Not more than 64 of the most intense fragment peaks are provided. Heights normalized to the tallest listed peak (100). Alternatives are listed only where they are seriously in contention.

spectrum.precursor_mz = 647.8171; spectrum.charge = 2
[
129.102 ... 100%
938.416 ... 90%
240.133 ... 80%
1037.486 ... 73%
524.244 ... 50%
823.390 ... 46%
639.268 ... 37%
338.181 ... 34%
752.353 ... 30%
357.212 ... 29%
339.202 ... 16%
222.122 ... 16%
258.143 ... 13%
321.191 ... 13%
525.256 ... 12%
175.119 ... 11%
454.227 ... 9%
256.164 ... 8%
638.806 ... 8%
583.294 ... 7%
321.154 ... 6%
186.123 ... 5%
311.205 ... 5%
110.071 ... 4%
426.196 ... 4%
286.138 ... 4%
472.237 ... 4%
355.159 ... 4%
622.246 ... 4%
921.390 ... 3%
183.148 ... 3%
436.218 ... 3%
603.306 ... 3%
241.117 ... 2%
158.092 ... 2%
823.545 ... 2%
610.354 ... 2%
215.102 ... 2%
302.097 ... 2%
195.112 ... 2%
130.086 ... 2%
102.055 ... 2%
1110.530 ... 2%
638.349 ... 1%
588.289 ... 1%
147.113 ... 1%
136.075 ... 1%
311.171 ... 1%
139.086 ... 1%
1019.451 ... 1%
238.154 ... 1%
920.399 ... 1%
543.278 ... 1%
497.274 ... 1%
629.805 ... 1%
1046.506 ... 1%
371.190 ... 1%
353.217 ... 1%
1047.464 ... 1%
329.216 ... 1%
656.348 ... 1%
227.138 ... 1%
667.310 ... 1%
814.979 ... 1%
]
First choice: EKVDAIDGEYR (99%)
Modified residues: none
Precursor error: -0.3 ppm
Share of listed intensity explained: 73%
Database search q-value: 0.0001
Measured neutral mass: 1293.620 Da
Order taken from the database: G8-E9
Explained peaks: 175.119 y1; 338.181 y2; 524.244 y4; 639.268 y5; 752.353 y6; 823.390 y7; 938.416 y8; 1037.486 y9; 583.294 y10^2; 258.143 b2; 357.212 b3; 472.237 b4; 543.278 b5; 158.092 y1-NH3; 321.154 y2-NH3; 622.246 y5-NH3; 920.399 y8-H2O; 921.390 y8-NH3; 240.133 b2-H2O; 241.117 b2-NH3; 339.202 b3-H2O; 454.227 b4-H2O; 638.349 b6-H2O; 102.055 a1; 329.216 a3; 638.806 parent-H2O^2; 215.102 int(VD); 286.138 int(VDA); 302.097 int(DGE); 136.075 imm(Y)

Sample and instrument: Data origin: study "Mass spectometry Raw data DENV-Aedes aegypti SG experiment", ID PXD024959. The study's record names Aedes aegypti and Dengue virus. Proteins were cut into peptides with trypsin.